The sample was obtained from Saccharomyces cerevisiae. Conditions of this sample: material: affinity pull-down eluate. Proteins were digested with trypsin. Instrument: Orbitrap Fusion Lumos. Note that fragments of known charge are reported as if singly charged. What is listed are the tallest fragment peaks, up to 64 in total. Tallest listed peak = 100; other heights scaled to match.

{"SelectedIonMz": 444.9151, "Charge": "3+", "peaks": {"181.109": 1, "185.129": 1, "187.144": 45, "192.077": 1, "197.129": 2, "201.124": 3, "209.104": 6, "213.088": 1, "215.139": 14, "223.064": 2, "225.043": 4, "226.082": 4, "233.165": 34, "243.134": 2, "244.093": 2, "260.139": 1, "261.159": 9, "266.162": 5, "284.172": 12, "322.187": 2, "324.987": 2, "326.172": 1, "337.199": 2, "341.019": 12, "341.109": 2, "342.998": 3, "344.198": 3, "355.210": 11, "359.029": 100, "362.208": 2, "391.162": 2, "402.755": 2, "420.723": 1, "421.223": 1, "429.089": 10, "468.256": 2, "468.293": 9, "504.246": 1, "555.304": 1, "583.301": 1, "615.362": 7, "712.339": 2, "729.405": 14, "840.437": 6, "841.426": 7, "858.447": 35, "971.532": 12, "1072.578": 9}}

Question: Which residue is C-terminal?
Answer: Lysine (K)

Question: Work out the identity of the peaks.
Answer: 181.11 int. AH-CO; 185.13 int. LA; 187.14 int. IT-CO; 197.13 int. IT-H2O; 209.10 int. AH; 215.14 int. IT; 226.08 int. EN-H2O; 233.17 a2+; 243.13 int. LE; 244.09 int. EN; 261.16 b2+; 266.16 y2-H2O+; 284.17 y2+; 322.19 int. LAH; 337.20 y3-H2O+; 344.20 b3-H2O+; 355.21 y3+; 362.21 b3+; 391.16 int. ENF; 420.72 y7-H2O++; 421.22 y7-H2O++ iso1; 468.29 y4+; 504.25 int. LENF; 615.36 y5+; 729.41 y6+; 840.44 y7-H2O+; 841.43 y7-NH3+; 858.45 y7+; 971.53 y8+; 1072.58 y9+

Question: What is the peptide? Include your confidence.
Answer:
  FITLENFLAHK, very strong, 99%

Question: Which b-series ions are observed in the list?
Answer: b2 and b3.